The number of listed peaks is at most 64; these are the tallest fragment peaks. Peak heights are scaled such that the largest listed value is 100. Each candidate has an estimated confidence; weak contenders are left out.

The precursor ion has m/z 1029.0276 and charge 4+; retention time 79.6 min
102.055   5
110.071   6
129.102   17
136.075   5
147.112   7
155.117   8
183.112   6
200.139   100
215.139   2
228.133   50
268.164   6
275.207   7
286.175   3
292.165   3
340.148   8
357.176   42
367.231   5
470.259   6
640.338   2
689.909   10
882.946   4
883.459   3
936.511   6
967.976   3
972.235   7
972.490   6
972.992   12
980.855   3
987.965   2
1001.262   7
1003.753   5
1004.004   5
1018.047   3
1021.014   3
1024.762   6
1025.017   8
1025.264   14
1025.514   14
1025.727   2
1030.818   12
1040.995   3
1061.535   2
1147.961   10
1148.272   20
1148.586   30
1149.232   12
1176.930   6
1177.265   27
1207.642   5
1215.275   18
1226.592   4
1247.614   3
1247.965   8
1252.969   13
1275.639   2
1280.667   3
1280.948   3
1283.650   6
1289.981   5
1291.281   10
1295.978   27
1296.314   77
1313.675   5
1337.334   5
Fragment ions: 147.112 = y1 +K, 275.207 = y2 +K, 689.909 = y12^2+, 1176.930 = y30^3+, 1215.275 = y31^3+ +D, 1252.969 = y32^3+ +I, 1295.978 = y33^3+ +E, 228.133 = b2 +NI, 357.176 = b3 +E, 470.259 = b4 +I, 129.102 = y1-18, 340.148 = b3-17, 200.139 = a2, 1024.762 = precursor-17^4+, 292.165 = internal YK, 102.055 = immonium E, 110.071 = immonium H, 136.075 = immonium Y, 1025.017 = precursor-17^4+ isotope, 1025.264 = precursor-17^4+ 2nd isotope, 1025.514 = precursor-17^4+ 3rd isotope, 1296.314 = y33^3+ isotope
Putative peptide: NIEIDSPYEISRAPDELHYTYLDTFGRPVIVAYKK
Probability: 60%

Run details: Taxonomy: Homo sapiens. Sample conditions: extract: whole proteome; method: triplex SILAC (light/medium/heavy), basic reversed-phase fractionation, Q Exactive; silac mix: light lenalidomide 1 uM, medium lenalidomide 10 uM, heavy DMSO; fraction: 15. Protein digestion was performed with trypsin. How were the ions fragmented? By HCD.